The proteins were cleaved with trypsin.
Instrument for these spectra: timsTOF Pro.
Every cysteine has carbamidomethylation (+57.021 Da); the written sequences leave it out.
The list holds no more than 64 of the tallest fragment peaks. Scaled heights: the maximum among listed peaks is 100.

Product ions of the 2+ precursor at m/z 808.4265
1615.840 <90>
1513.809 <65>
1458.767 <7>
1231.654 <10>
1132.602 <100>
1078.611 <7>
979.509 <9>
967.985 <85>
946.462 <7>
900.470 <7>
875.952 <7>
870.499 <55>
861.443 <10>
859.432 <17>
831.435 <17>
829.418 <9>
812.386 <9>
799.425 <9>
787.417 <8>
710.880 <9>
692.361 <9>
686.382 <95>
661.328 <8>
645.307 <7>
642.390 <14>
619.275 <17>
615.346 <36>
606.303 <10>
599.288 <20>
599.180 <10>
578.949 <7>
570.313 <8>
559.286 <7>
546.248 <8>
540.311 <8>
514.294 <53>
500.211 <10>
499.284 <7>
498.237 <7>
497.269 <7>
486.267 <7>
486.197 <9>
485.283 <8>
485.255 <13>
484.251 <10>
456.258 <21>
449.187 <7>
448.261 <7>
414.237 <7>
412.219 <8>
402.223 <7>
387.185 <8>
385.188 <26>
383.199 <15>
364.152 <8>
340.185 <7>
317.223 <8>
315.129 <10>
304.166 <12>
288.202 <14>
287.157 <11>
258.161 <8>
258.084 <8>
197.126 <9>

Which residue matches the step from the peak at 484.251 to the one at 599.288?
A residue mass of 115.027, that of aspartate (D), matches the observed gap of 115.037.

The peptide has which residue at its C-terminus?
Arginine, i.e. R.

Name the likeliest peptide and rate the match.
TPWVDFLAATPEIR - very high, 99%

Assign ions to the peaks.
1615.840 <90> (precursor)
1513.809 <65> (n/a)
1458.767 <7> (n/a)
1231.654 <10> (y11)
1132.602 <100> (y10)
1078.611 <7> (n/a)
979.509 <9> (n/a)
967.985 <85> (n/a)
946.462 <7> (n/a)
900.470 <7> (n/a)
875.952 <7> (n/a)
870.499 <55> (y8)
861.443 <10> (n/a)
859.432 <17> (b7)
831.435 <17> (a7)
829.418 <9> (n/a)
812.386 <9> (n/a)
799.425 <9> (precursor-H2O++)
787.417 <8> (n/a)
710.880 <9> (n/a)
692.361 <9> (n/a)
686.382 <95> (y6)
661.328 <8> (n/a)
645.307 <7> (n/a)
642.390 <14> (n/a)
619.275 <17> (n/a)
615.346 <36> (y5)
606.303 <10> (n/a)
599.288 <20> (b5)
599.180 <10> (n/a)
578.949 <7> (n/a)
570.313 <8> (n/a)
559.286 <7> (n/a)
546.248 <8> (n/a)
540.311 <8> (n/a)
514.294 <53> (y4)
500.211 <10> (n/a)
499.284 <7> (n/a)
498.237 <7> (int PWVD)
497.269 <7> (y4-NH3)
486.267 <7> (n/a)
486.197 <9> (n/a)
485.283 <8> (n/a)
485.255 <13> (n/a)
484.251 <10> (b4)
456.258 <21> (a4)
449.187 <7> (n/a)
448.261 <7> (n/a)
414.237 <7> (n/a)
412.219 <8> (n/a)
402.223 <7> (n/a)
387.185 <8> (n/a)
385.188 <26> (b3)
383.199 <15> (n/a)
364.152 <8> (n/a)
340.185 <7> (int PEI)
317.223 <8> (n/a)
315.129 <10> (n/a)
304.166 <12> (n/a)
288.202 <14> (y2)
287.157 <11> (n/a)
258.161 <8> (n/a)
258.084 <8> (n/a)
197.126 <9> (n/a)

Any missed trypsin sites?
None were missed.

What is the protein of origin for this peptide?
phosphoserine transaminase (CCNA_03323, A0A0H3CCZ2), residues 297 to 310.

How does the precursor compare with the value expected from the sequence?
-1.3 ppm, based on a calculated m/z of 808.4276.